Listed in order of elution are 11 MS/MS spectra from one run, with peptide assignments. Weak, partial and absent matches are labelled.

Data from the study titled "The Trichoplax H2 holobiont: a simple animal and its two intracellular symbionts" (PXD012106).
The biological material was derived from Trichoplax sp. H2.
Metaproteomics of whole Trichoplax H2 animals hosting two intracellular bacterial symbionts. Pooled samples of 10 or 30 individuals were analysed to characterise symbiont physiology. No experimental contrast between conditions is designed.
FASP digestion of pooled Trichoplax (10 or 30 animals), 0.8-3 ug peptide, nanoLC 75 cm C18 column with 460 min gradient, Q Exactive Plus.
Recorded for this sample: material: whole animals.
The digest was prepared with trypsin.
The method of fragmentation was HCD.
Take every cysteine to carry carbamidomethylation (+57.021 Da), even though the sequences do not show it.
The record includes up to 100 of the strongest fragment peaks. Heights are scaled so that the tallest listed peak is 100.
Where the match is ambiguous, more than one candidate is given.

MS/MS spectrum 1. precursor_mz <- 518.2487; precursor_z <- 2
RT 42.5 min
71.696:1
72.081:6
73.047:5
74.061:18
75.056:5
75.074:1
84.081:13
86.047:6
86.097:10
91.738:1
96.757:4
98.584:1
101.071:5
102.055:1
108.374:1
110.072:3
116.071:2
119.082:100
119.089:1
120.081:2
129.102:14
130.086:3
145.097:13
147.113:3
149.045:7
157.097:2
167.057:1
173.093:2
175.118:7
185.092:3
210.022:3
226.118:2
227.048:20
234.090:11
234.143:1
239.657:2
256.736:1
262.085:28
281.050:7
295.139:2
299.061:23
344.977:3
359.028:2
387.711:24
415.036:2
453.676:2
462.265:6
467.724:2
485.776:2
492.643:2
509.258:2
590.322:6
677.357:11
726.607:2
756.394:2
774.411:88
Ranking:
  TCPSQSSLR	secure
Molecular formula: C40H70N14O16S
Explained intensity: 45%
Backbone bonds with an ion: 6 of 8
Protein: Uncharacterized protein (TRIADDRAFT_54666, B3RSN2)
Residues: 73-81
Observed mass: 1034.483 Da
Peak assignments:
a1: 74.061
immonium L/I: 86.097
immonium Q: 101.071
internal PS-CO: 157.097
y1: 175.118
internal PS: 185.092
a2: 234.090
b2: 262.085
y7++: 387.711
y4: 462.265
y8++: 467.724
y5: 590.322
y6: 677.357
y7-H2O: 756.394
y7: 774.411

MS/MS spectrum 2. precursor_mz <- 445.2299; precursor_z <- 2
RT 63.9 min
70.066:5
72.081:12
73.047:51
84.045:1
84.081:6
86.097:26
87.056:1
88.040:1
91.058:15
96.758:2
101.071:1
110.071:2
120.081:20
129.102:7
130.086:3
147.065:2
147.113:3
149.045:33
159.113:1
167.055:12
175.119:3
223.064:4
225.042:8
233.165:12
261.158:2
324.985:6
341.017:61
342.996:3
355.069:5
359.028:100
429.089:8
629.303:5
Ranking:
  FLNENPR	favoured
Observed mass: 888.445 Da
Peak assignments:
immonium P: 70.066
immonium E-H2O: 84.045
immonium L/I: 86.097
immonium N: 87.056
immonium F: 120.081
y1: 175.119
a2: 233.165
b2: 261.158
y5: 629.303

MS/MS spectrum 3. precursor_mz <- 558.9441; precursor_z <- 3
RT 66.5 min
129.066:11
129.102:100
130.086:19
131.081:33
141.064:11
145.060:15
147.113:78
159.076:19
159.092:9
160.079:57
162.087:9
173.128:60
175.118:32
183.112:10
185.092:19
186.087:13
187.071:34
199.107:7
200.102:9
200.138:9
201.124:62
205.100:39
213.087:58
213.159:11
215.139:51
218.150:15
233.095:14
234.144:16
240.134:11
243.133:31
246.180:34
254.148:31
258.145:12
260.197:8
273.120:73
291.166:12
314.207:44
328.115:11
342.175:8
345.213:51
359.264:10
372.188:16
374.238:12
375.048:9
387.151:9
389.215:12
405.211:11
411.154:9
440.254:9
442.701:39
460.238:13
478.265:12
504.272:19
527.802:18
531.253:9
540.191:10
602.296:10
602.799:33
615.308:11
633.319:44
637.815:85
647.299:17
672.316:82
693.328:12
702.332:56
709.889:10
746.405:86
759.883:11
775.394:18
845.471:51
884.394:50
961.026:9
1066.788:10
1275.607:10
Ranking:
  ASLEAGEEIKEENQK	secure
Molecular formula: C69H115N19O29
Explained intensity: 27%
Backbone bonds with an ion: 8 of 14
Protein: NADH dehydrogenase [ubiquinone] iron-sulfur protein 3, mitochondrial (TRIADDRAFT_52564, B3RJ43)
Residues: 254-268
Observed mass: 1673.810 Da
Peak assignments:
y1-H2O: 129.102
y1-NH3: 130.086
a2: 131.081
b2-H2O: 141.064
y1: 147.113
b2: 159.076
b3-H2O: 254.148
y2-NH3: 258.145
y3-NH3: 372.188
internal EAGE: 387.151
y3: 389.215
y10++: 602.296
y11++: 637.815
y5: 647.299
y12-H2O++: 693.328
y12++: 702.332
y6: 775.394

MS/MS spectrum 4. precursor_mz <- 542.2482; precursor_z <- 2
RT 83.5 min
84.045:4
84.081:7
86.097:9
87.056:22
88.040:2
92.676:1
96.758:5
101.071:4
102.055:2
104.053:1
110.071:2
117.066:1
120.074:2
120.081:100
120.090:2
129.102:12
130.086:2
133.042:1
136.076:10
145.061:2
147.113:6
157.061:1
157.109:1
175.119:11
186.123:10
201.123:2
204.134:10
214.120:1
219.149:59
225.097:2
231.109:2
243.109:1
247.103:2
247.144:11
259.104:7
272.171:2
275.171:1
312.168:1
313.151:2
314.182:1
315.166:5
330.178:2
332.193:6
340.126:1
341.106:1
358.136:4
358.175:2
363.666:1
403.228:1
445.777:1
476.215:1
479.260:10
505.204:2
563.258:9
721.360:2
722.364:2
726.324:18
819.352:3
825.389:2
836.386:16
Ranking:
  GSNVYCLDR	secure
Molecular formula: C44H70N14O16S
Explained intensity: 25%
Backbone bonds with an ion: 6 of 8
Protein: Coatomer subunit alpha (TRIADDRAFT_24616, B3RTT6)
Residues: 577-585
Observed mass: 1082.482 Da
Peak assignments:
immonium L/I: 86.097
immonium N: 87.056
immonium D: 88.040
a2: 117.066
immonium C(cam): 133.042
immonium Y: 136.076
b2: 145.061
y1-H2O: 157.109
y1: 175.119
a3: 231.109
b3: 259.104
a4: 330.178
b4: 358.175
y5++: 363.666
y3: 403.228
y4: 563.258
y5: 726.324
y6: 825.389

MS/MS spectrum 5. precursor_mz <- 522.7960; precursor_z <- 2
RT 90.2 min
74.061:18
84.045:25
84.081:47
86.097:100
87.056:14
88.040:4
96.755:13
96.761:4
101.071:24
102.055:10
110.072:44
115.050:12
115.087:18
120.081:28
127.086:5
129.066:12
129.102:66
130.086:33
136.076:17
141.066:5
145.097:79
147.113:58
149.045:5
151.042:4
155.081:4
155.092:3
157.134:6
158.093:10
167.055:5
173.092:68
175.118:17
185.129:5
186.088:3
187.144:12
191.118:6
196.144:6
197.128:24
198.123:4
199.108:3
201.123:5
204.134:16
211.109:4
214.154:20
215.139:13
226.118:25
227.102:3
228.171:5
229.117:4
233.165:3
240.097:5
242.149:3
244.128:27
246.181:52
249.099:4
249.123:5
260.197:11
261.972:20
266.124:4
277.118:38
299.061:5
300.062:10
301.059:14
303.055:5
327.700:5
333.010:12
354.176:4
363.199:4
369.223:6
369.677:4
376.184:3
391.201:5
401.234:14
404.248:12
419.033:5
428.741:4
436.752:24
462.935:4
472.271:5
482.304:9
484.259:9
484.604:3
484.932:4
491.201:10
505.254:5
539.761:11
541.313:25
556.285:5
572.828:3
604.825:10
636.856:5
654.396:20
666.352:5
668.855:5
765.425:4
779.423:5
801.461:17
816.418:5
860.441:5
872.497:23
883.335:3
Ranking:
  TAAFIHSIGK	secure
Molecular formula: C48H77N13O13
Explained intensity: 54%
Backbone bonds with an ion: 8 of 9
Protein: Glutamate dehydrogenase (TRIADDRAFT_36699, B3SB32)
Residues: 488-497
Observed mass: 1043.577 Da
Peak assignments:
a1: 74.061
immonium K-NH3: 84.081
immonium L/I: 86.097
immonium H: 110.072
immonium F: 120.081
y1-H2O: 129.102
y1-NH3: 130.086
a2: 145.097
y1: 147.113
b2-H2O: 155.081
b2: 173.092
internal SI: 201.123
y2: 204.134
b3-H2O: 226.118
b3: 244.128
y6++: 327.700
b4: 391.201
y7++: 401.234
y4: 404.248
y8++: 436.752
y9++: 472.271
y5: 541.313
y6: 654.396
y7: 801.461
y8: 872.497

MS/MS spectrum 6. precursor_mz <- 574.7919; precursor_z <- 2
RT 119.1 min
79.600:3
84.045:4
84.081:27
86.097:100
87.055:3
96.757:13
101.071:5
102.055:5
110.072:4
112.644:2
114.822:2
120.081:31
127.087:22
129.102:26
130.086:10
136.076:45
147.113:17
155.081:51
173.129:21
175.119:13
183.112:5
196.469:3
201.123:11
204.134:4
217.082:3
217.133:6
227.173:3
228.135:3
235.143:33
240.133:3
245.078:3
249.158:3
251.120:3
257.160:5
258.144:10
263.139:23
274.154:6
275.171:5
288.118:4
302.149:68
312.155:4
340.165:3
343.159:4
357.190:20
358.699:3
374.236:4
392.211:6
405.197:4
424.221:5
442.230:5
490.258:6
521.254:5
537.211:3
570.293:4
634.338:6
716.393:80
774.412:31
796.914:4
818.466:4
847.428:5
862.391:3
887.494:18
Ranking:
  GPFMPSSAVQK	secure
Molecular formula: C51H81N13O15S
Explained intensity: 47%
Backbone bonds with an ion: 6 of 10
Protein: FERM domain-containing protein (TRIADDRAFT_29123, B3S533)
Residues: 129-139
Observed mass: 1147.569 Da
Peak assignments:
immonium Q-NH3: 84.045
immonium K-NH3: 84.081
immonium Q: 101.071
immonium F: 120.081
a2: 127.087
y1-H2O: 129.102
y1-NH3: 130.086
y1: 147.113
b2: 155.081
y2-H2O: 257.160
y2-NH3: 258.144
a3: 274.154
y2: 275.171
b3: 302.149
internal PSSA: 343.159
y7++: 358.699
y3: 374.236
y8++: 424.221
internal PSSAV: 442.230
y7: 716.393
y8: 847.428

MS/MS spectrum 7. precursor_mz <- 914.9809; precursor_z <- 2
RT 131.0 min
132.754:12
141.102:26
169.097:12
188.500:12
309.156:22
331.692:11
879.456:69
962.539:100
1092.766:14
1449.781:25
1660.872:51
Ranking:
  APPNPSTTTPPPPASQIR	uncertain
Observed mass: 1827.947 Da
Peak assignments:
a2: 141.102
b2: 169.097
internal PPN: 309.156
y17++: 879.456
y9: 962.539
y14: 1449.781
y16: 1660.872

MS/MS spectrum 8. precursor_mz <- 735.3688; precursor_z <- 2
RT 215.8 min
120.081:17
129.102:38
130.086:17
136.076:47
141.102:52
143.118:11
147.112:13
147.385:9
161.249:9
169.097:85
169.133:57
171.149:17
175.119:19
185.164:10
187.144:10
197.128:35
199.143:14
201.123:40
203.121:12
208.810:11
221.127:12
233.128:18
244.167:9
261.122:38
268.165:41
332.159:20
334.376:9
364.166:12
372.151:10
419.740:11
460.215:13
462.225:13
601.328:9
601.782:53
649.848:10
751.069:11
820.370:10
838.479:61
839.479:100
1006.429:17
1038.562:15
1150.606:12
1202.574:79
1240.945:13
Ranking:
  APVPVADWDDGLSK	probable
Molecular formula: C66H100N16O22
Explained intensity: 36%
Backbone bonds with an ion: 5 of 13
Protein: Elongator complex protein 1 (TRIADDRAFT_22184, B3RS14)
Residues: 115-128
Observed mass: 1468.723 Da
Peak assignments:
y1-H2O: 129.102
y1-NH3: 130.086
a2: 141.102
y1: 147.112
b2: 169.097
b3: 268.165
y11++: 601.782
y7: 820.370
y9: 1006.429
y11: 1202.574

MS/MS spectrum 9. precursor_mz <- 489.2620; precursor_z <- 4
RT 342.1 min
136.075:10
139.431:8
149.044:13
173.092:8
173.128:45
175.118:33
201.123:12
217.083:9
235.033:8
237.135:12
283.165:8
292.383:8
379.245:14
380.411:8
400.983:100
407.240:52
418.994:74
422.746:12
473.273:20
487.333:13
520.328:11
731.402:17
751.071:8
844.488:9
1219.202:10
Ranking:
  HVGIISEGSETIEDIAKR	probable
Molecular formula: C83H140N24O30
Explained intensity: 37%
Backbone bonds with an ion: 8 of 17
Protein: Sodium/potassium-transporting ATPase subunit alpha (TRIADDRAFT_63163, B3RIH3)
Residues: 597-614
Observed mass: 1953.019 Da
Peak assignments:
y1: 175.118
b2: 237.135
a4: 379.245
b4: 407.240
y7++: 422.746
y8++: 473.273
y4: 487.333
b5: 520.328
y6: 731.402
y7: 844.488

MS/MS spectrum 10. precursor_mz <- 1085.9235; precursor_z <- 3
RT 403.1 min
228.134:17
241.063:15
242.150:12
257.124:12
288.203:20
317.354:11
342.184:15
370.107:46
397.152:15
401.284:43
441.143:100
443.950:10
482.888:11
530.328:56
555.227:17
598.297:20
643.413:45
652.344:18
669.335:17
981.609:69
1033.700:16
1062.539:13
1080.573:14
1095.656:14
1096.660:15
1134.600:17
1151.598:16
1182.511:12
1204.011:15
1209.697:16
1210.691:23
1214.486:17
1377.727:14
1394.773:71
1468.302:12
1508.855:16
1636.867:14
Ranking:
  QIVQSNPEALAPMLQQLGQNNPQLLELIR	probable
Molecular formula: C142H239N41O44S
Explained intensity: 59%
Backbone bonds with an ion: 11 of 28
Protein: UV excision repair protein RAD23 (TRIADDRAFT_58050, B3S2J7)
Residues: 264-292
Observed mass: 3254.749 Da
Peak assignments:
internal VQ: 228.134
b2: 242.150
internal QQ: 257.124
y2: 288.203
internal PML: 342.184
y3: 401.284
y4: 530.328
internal PMLQQ: 598.297
y5: 643.413
b6-H2O: 652.344
y8: 981.609
b10-H2O: 1062.539
b10: 1080.573
y9: 1095.656
y9 M+1: 1096.660
b11: 1151.598
y10: 1209.697
y10 M+1: 1210.691
y12-NH3: 1377.727
y12: 1394.773

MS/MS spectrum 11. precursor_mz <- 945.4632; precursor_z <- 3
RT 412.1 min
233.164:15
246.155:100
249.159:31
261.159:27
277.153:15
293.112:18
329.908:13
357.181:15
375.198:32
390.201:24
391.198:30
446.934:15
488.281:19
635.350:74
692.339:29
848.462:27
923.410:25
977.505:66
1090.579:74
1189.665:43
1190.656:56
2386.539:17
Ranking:
  VTQWDHPQM(+15.99)TEIYDLLVNNNFIK	uncertain
Observed mass: 2833.368 Da
Peak assignments:
y4++: 261.159
y6++: 375.198
y5: 635.350
y7: 848.462
y10: 1189.665